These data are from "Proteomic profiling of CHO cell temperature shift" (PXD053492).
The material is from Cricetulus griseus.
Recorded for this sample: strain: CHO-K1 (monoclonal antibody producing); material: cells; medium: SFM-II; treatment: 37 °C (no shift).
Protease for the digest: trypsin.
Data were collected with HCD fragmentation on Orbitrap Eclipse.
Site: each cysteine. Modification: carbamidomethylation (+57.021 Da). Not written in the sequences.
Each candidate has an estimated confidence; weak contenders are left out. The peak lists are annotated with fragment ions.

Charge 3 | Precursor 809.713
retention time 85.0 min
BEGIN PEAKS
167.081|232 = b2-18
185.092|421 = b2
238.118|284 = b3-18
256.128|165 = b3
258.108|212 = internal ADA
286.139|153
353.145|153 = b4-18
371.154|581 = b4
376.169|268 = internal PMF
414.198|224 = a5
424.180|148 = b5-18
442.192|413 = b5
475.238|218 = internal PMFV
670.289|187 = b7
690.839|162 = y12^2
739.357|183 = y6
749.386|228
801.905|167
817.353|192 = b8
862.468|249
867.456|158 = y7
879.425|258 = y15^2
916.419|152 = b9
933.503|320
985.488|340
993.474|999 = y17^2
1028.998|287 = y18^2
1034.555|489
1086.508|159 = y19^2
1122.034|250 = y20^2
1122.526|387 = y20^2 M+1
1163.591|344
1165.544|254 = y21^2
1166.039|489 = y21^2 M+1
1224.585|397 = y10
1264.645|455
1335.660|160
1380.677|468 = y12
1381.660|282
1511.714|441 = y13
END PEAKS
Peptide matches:
1. PSADAPMFVMGVNQDKYDNSLK, probability 99%
Mods: none | Explained intensity: 73% | Backbone bonds with an ion: 12 of 21 | Neutral mass: 2426.117 Da | Specificity: one end was not made by the enzyme | Order taken from the database: P6-M7, G11-V12, N13-D15, Y17-K22